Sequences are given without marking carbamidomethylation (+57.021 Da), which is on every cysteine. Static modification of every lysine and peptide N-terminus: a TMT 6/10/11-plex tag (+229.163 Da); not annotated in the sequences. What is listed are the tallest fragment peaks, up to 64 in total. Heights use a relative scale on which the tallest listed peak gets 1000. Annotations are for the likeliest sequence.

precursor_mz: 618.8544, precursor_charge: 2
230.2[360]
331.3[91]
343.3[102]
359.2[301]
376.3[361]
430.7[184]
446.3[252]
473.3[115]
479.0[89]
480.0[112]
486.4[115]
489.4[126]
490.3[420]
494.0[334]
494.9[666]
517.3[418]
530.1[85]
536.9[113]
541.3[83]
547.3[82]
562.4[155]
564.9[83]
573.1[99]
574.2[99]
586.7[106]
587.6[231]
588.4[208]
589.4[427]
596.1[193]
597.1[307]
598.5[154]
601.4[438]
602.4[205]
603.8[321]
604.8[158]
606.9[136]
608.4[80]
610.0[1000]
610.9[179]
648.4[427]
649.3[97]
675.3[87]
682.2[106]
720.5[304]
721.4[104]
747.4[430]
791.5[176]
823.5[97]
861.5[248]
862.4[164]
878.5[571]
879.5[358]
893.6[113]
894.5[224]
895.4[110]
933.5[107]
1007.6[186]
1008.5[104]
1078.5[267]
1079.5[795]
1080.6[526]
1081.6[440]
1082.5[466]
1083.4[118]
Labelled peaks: {"376.3": "y1", "490.3": "y2", "589.4": "y3", "720.5": "y4", "791.5": "y5", "878.5": "y6", "359.2": "b1", "446.3": "b2", "517.3": "b3", "648.4": "b4", "747.4": "b5", "861.5": "b6", "331.3": "a1", "610.0": "precursor-H2O++", "649.3": "b4 isotope", "721.4": "y4 isotope", "862.4": "b6 isotope", "879.5": "y6 isotope"}
Match: ESAMVNK
Conf.: confident, 99%
Could also be: none
Theoretical neutral mass: 1235.6950 Da
Error: -0.6 ppm
Matched intensity: 39%
Protein match: High affinity cationic amino acid transporter 1 (SLC7A1, P30825)
Precursor neutral mass: 1235.694 Da
Order not shown by the fragments: none

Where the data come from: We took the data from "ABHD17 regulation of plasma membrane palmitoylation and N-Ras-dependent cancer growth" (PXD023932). Taxon: Homo sapiens. The sample: strain: OCI-AML3; material: cells. The digest was prepared with trypsin. Precursor fragmentation: CID. Low-resolution MS/MS; allow 0.5 m/z on fragment masses.